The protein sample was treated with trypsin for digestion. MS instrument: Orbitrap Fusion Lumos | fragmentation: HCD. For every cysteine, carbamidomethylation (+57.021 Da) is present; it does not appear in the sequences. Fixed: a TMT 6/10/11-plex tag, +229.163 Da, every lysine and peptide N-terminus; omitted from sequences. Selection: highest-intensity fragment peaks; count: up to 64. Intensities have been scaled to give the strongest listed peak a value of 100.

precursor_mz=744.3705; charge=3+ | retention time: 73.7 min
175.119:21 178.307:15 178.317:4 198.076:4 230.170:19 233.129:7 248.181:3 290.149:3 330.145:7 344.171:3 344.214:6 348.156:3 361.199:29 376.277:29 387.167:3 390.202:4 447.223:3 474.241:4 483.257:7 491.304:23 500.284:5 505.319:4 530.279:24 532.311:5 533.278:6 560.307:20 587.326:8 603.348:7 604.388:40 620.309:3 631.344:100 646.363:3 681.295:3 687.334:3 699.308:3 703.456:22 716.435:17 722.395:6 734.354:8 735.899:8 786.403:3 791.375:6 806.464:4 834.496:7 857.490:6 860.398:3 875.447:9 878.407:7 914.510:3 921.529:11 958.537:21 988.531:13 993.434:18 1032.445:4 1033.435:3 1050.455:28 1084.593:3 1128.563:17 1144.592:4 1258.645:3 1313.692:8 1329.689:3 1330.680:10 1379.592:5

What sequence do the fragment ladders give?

A neutral mass of 2230.090 Da follows from the precursor at m/z 744.3705 with charge 3+.

y-ion series, C-terminus onward, starting at 19.018 (water plus a proton):
y1 376.277: +357.259 = K(+229.16)
y2 491.304: +115.027 = D
y3 604.388: +113.084 = L/I
y4 703.456: +99.068 = V
y5 834.496: +131.040 = M
y6 921.529: +87.033 = S
y7 1084.593: +163.064 = Y
Whole peptide (MH+) minus the last y ion: 1146.50 = a gap that this step does not resolve

b series read N-terminus first; origin at a proton (1.007):
b ion 533.278: +532.271 = a gap that this step does not resolve
b ion 620.309: +87.031 = S
b ion 734.354: +114.045 = N
b ion 791.375: +57.021 = G
b ion 878.407: +87.032 = S
b ion 993.434: +115.027 = D
b ion 1050.455: +57.021 = G

Across the two ladders, b 1050.455 to the complement of y 1084.593: 97.06 = P

These steps get as far as [gap 532.271]SNGSDGPYSMVLDK, leaving the gaps open. Leu and Ile weigh the same, so both are written L.

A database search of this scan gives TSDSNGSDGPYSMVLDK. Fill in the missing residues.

Gap 532.271 -> (tmt)-TSD (532.270)
Whole peptide: calculated 2230.083 Da, measured 2230.090.

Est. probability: 99%
Matched peaks: 230.170 (tag ion) | 330.145 (internal PYS-H2O) | 348.156 (internal PYS) | 376.277 (y1) | 491.304 (y2) | 533.278 (b3) | 604.388 (y3) | 620.309 (b4) | 703.456 (y4) | 734.354 (b5) | 791.375 (b6) | 834.496 (y5) | 860.398 (b7-H2O) | 878.407 (b7) | 921.529 (y6) | 993.434 (b8) | 1032.445 (b9-H2O) | 1033.435 (b9-NH3) | 1050.455 (b9) | 1084.593 (y7) | 1379.592 (b12-H2O)
Probably co-isolated: NADTPFLPLDR [z=2] - 175.119 (y1) | 290.149 (y2) | 500.284 (y4) | 530.279 (b3) | 857.490 (y7) | 875.447 (b6) | 958.537 (y8) | 988.531 (b7) | 1313.692 (b10)